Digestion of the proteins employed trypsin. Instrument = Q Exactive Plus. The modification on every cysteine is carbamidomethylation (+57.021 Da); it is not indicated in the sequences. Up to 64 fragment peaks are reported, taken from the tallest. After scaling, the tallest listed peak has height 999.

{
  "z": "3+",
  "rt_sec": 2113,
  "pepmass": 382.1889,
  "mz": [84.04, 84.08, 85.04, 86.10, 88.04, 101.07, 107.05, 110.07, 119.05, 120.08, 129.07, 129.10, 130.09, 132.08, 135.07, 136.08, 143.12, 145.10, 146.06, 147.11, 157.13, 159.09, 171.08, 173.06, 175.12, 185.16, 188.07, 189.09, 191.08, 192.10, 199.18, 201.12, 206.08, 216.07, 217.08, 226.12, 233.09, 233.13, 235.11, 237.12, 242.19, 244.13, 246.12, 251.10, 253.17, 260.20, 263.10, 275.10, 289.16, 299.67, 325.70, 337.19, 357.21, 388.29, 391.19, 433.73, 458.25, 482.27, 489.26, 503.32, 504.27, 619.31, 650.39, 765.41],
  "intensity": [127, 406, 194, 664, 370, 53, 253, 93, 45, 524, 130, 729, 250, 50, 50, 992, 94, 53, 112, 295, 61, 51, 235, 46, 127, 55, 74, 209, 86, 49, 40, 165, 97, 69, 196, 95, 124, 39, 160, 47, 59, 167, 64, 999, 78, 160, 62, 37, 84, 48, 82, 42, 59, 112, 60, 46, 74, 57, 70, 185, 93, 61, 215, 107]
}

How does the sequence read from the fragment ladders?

The precursor ion at m/z 382.1889 carries charge 3+, so its neutral mass is 1143.545 Da.

y series from the C-terminal end, starting value H2O + H+ (19.018):
y1 147.11: +128.09 = K
y2 260.20: +113.09 = L/I
y3 388.29: +128.09 = K
y4 503.32: +115.03 = D
y5 650.39: +147.07 = F
y6 765.41: +115.02 = D
Delta (MH+ - last y): 379.14 = an unresolved gap

These singly charged ions give only part of the sequence: <gap 379.14>DFDKLK. Read L as L or I.

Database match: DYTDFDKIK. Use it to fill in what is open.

Gap 379.14 -> DYT (379.138)
The peptide's calculated mass is 1143.545 Da.

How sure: 0.99
Fragment annotation: {"imm K-NH3": 84.08, "imm L/I": 86.10, "a1": 88.04, "imm F": 120.08, "y1-H2O": 129.10, "y1-NH3": 130.09, "imm Y": 136.08, "y1": 147.11, "int(TD-CO)": 189.09, "int(TD)": 217.08, "int(DF-CO)": 235.11, "y2-H2O": 242.19, "int(DK)": 244.13, "a2": 251.10, "y2": 260.20, "int(DF)": 263.10, "y5²⁺": 325.70, "int(DKI)": 357.21, "y3": 388.29, "int(FDK)": 391.19, "y7²⁺": 433.73, "y4": 503.32, "y5": 650.39, "y6": 765.41}